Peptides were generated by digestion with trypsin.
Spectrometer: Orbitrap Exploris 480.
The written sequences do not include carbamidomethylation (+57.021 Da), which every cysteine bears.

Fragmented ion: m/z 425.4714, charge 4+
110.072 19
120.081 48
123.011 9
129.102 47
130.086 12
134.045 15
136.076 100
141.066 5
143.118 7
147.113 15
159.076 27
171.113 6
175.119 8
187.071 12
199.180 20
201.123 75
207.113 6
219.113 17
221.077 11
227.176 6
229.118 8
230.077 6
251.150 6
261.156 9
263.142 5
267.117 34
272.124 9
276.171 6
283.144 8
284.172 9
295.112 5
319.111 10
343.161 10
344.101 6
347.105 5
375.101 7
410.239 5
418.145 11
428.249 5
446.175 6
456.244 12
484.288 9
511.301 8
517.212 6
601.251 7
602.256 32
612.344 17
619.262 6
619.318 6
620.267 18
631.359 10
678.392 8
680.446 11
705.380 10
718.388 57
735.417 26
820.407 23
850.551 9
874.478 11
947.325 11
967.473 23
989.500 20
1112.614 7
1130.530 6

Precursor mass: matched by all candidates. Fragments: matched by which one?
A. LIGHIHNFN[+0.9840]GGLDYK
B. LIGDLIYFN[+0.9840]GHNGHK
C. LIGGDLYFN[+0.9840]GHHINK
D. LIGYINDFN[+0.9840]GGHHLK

Best fit: C

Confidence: confident
Ion assignments: immonium Y 136.076; immonium F 120.081; y1-H2O 129.102; y8 967.473; y7 820.407; a2 199.180; immonium H 110.072; y1 147.113; b5 456.244; y1-NH3 130.086; internal IGGD 343.161; y6 705.380; y2 261.156; y4 511.301; y9 1130.530; b2 227.176; internal GGD 230.077; a5 428.249